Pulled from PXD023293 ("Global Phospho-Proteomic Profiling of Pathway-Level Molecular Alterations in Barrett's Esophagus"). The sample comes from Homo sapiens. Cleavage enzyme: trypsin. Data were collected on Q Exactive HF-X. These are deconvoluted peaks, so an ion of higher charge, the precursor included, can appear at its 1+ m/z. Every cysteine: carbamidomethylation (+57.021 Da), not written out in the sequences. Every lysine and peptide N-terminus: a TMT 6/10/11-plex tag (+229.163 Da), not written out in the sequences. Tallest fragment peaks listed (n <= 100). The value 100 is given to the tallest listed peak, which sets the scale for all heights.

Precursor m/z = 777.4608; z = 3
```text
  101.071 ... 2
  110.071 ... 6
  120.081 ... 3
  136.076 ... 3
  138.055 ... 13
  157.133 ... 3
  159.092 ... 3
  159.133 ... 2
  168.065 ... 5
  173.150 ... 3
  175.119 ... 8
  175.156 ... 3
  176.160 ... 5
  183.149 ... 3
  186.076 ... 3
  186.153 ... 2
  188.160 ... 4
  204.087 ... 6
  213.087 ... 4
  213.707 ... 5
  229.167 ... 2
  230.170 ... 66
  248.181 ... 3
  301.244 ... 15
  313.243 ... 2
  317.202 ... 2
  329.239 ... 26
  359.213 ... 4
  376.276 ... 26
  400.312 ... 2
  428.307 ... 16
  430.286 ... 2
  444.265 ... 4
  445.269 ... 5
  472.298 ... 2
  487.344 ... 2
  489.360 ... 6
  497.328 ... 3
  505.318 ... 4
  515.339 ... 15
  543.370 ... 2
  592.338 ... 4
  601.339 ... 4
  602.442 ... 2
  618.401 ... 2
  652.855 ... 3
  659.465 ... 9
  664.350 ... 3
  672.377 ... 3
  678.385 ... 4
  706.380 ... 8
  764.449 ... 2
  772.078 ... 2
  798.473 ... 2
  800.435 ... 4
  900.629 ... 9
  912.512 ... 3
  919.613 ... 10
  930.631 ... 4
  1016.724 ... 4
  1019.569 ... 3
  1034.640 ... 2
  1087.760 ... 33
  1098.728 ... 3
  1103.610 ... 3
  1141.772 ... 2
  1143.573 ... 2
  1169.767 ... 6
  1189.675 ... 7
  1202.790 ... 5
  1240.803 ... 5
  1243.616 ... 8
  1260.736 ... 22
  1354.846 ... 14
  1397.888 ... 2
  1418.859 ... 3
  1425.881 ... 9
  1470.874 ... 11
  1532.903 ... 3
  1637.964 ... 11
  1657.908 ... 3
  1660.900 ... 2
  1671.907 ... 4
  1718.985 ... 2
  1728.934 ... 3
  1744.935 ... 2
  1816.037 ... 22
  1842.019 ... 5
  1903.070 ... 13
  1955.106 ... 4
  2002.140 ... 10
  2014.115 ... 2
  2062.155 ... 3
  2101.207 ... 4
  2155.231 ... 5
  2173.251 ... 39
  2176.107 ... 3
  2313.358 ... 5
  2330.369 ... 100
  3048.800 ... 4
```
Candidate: VVSPWNSEDAKGLIK (confident)
Chemical formula: C98[13C]12H179N22[15N]3O29; Calculated monoisotopic mass: 2329.3614 Da; Precursor mass error: -0.4 ppm; Explained intensity: 54%; Cleavages seen: 13 of 14; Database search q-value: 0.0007; Observed mass: 2329.361 Da; Stretches of unproven order: S7-E8
Peak labels:
* 376.28 = y1
* 489.36 = y2
* 602.44 = y3
* 659.47 = y4
* 1016.72 = y5
* 1087.76 = y6
* 1202.79 = y7
* 1418.86 = y9
* 1532.90 = y10
* 1718.99 = y11
* 1816.04 = y12
* 1903.07 = y13
* 2002.14 = y14
* 329.24 = b1
* 428.31 = b2
* 515.34 = b3
* 798.47 = b5
* 912.51 = b6
* 1243.62 = b9
* 1671.91 = b11
* 1728.93 = b12
* 1842.02 = b13
* 1955.11 = b14
* 497.33 = b3-H2O
* 301.24 = a1
* 400.31 = a2
* 487.34 = a3
* 2330.37 = precursor
* 159.09 = immonium W
* 230.17 = cleaved tag